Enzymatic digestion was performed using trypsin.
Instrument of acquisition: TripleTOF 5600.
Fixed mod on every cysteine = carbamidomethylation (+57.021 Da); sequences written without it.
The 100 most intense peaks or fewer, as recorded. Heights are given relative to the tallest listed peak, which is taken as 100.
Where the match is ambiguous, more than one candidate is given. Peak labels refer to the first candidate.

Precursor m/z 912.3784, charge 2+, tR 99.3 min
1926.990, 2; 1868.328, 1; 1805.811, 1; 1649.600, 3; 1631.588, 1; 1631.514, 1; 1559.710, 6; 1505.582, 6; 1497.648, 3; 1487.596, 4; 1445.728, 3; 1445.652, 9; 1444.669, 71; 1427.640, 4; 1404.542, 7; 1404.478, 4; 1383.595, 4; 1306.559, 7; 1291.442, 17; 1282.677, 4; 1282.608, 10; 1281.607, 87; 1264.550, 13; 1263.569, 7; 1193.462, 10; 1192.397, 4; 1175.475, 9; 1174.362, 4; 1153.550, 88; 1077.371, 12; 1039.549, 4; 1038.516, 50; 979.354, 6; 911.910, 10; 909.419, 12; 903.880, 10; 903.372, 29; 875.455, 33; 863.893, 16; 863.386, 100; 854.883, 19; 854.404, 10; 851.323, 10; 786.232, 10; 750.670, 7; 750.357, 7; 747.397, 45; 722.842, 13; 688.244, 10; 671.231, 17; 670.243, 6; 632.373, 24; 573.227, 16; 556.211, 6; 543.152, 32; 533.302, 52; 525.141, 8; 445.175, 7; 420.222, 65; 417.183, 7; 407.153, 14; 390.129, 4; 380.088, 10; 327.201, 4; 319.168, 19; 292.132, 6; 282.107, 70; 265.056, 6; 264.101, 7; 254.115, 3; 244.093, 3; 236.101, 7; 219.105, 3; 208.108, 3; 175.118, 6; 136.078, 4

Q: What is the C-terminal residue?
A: It is arginine (R).

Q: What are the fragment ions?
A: 136.08 immonium Y; 175.12 y1; 244.09 int. QD; 265.06 b2; 282.11 b3-H3PO4; 292.13 int. YQ; 319.17 y3; 380.09 b3; 407.15 int. DYQ; 420.22 y4; 445.18 b4-H3PO4; 525.14 b4-H2O; 533.30 y5; 543.15 b4; 573.23 b5-H3PO4; 632.37 y6; 688.24 b6-H3PO4; 722.84 y12²⁺; 747.40 y7; 786.23 b6; 851.32 b7-H3PO4; 863.39 parent-H3PO4²⁺; 863.89 parent-H3PO4²⁺+i; 875.46 y8; 903.37 parent-H2O²⁺; 903.88 parent-H2O²⁺+i; 1038.52 y9; 1077.37 b8; 1153.55 y10; 1174.36 b9-H2O; 1192.40 b9; 1193.46 b10-H3PO4; 1281.61 y11; 1282.61 y11+i; 1291.44 b10; 1306.56 b11-H3PO4; 1404.54 b11; 1427.64 y12-NH3; 1444.67 y12; 1487.60 b12-H2O; 1505.58 b12; 1559.71 y13

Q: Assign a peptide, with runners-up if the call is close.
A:
* S(ph)PDYQDYQDVITGSR: very strong

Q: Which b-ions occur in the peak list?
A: b2, b3, b4, b6, b8, b9, b10, b11 and b12.